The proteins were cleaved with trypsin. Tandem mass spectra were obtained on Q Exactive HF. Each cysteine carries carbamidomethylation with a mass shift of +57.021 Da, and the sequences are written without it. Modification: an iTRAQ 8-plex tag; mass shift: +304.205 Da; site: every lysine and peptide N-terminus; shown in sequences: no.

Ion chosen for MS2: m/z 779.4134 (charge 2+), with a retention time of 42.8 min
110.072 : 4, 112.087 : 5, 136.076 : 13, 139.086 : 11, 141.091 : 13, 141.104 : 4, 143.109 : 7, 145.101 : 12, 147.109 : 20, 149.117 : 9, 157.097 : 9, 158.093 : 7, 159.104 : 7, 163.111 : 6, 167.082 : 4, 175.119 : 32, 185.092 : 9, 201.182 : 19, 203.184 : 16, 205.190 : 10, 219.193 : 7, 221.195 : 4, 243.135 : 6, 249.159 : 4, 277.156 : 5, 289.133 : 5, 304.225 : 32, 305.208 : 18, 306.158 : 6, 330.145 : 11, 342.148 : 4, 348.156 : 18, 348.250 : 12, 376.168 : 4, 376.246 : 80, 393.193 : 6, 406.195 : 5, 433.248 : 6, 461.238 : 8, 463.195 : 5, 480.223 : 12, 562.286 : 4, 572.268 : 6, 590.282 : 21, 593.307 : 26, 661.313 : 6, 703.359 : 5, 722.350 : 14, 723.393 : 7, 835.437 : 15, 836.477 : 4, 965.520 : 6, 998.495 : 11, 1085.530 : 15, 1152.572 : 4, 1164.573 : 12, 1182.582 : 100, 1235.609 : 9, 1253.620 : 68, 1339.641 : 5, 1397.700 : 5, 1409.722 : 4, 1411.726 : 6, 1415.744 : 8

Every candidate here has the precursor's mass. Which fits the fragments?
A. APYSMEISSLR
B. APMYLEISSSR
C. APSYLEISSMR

Pick C, APSYLEISSMR.

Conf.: very strong
Identified fragments: 112.087 immonium R-NH3, 136.076 immonium Y, 157.097 int. PS-CO, 158.093 y1-NH3, 167.082 int. PS-H2O, 175.119 y1, 185.092 int. PS, 243.135 int. LE, 249.159 int. YL-CO, 277.156 int. YL, 289.133 y2-NH3, 306.158 y2, 330.145 int. PSY-H2O, 348.156 int. PSY, 348.250 a1, 376.168 y3-NH3, 376.246 b1, 393.193 y3, 406.195 int. YLE, 461.238 int. PSYL, 463.195 y4-NH3, 480.223 y4, 590.282 int. PSYLE, 593.307 y5, 722.350 y6, 723.393 b4, 835.437 y7, 836.477 b5, 965.520 b6, 998.495 y8, 1085.530 y9, 1164.573 y10-H2O, 1182.582 y10